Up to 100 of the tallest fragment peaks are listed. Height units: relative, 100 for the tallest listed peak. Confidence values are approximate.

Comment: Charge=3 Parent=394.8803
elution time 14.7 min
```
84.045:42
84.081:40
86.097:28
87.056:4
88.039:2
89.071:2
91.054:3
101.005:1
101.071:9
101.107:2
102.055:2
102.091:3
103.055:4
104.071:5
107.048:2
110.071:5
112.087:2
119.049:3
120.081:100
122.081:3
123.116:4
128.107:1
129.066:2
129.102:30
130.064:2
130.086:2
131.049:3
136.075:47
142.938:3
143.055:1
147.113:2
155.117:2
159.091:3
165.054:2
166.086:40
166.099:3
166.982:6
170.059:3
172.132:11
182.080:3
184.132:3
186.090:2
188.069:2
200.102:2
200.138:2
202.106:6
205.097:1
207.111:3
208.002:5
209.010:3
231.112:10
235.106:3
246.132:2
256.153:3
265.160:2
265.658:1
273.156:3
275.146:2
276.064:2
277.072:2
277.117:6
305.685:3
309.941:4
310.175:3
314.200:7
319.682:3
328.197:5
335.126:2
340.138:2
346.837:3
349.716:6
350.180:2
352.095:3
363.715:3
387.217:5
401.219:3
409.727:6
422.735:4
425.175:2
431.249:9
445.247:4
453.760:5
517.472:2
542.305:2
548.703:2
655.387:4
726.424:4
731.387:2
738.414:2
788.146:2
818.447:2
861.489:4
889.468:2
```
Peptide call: KQRELYAQF (near certain)
Mass error: -0.2 ppm; Bonds covered: 5 of 8; Protein's organism: Homo sapiens; Precursor neutral mass: 1181.619 Da; Order not fixed by the main ion series: K1-E4
Annotated peaks: 84.05 -> imm E-18; 84.08 -> imm K-17; 86.10 -> imm L/I; 101.07 -> imm Q; 101.11 -> a1; 102.06 -> imm E; 112.09 -> imm R-17; 120.08 -> b2-18^2+; 136.08 -> imm Y; 166.09 -> y1; 200.10 -> int(AQ); 207.11 -> int(YA-28); 235.11 -> int(YA); 277.12 -> y2-17; 319.68 -> b5-17^2+; 328.20 -> b5^2+; 401.22 -> b6-17^2+; 409.73 -> b6^2+; 445.25 -> b7^2+; 542.31 -> b4; 655.39 -> b5; 818.45 -> b6

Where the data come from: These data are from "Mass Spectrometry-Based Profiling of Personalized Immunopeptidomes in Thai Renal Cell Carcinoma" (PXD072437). The sample under study is from Homo sapiens. Sample conditions: material: kidney tumour tissue; clinical group: renal cell carcinoma; extract: HLA class I immunopeptides (W6/32 immunoprecipitation); fraction: 2. No protease digestion was performed before the peptides were measured. For these measurements the instrument was Q Exactive HF.